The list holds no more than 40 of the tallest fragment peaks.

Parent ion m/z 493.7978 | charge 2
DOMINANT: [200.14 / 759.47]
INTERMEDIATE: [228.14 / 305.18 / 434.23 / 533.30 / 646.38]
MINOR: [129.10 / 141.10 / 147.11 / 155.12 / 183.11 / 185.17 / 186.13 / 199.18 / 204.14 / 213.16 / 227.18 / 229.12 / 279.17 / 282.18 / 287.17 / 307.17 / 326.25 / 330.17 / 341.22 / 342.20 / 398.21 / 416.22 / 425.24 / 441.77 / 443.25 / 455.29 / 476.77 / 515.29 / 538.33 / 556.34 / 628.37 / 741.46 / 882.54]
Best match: NIILVETGK [near certain, 99%]
Mods: none | Calculated mass: 985.5808 Da | Precursor error: +0.3 ppm | Matched intensity: 88% | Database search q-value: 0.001 | Neutral mass: 985.581 Da | Peptide ends: one end was not made by the enzyme | Residues whose order the peaks leave open: N1-I2
Fragment ions:
ion	m/z
y1-H2O	129.10
y1	147.11
internal LV-CO	185.17
y2-H2O	186.13
internal II-CO	199.18
a2	200.14
y2	204.14
internal LV	213.16
internal II	227.18
b2	228.14
internal VE	229.12
y3-H2O	287.17
y3	305.18
internal ILV	326.25
internal VET	330.17
b3	341.22
internal LVE	342.20
y4-H2O	416.22
y4	434.23
internal LVET	443.25
internal ILVE	455.29
y5-H2O	515.29
y5	533.30
y6-H2O	628.37
y6	646.38
y7-H2O	741.46
y7	759.47

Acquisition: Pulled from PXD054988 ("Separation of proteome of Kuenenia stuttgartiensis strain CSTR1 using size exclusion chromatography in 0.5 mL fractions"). The analysed material came from Candidatus Kuenenia stuttgartensis. Digestion enzyme: trypsin. Fragment spectra were generated by HCD and measured on Orbitrap Fusion.